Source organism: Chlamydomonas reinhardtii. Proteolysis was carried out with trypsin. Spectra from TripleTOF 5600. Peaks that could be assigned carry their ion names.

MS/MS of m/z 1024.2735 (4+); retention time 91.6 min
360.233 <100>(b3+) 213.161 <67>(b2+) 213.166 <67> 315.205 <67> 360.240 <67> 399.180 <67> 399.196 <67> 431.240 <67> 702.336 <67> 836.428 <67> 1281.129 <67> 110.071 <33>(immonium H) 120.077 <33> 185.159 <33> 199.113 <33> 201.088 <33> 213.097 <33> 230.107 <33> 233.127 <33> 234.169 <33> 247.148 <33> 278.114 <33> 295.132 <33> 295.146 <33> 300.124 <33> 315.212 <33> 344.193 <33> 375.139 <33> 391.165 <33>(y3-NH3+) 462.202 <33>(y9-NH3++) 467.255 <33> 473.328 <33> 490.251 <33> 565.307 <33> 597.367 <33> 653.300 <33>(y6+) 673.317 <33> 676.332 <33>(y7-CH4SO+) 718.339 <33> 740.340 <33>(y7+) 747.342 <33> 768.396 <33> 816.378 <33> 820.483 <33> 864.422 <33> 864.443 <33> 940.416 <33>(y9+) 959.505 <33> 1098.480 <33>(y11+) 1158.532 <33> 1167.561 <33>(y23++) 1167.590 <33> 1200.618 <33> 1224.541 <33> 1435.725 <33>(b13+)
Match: LVFLPDYNVSSAEVIIPATELSQHISTAGTEASGTSNM[Oxidation]K
Probability correct: 0.60
Precursor neutral mass: 4093.065 Da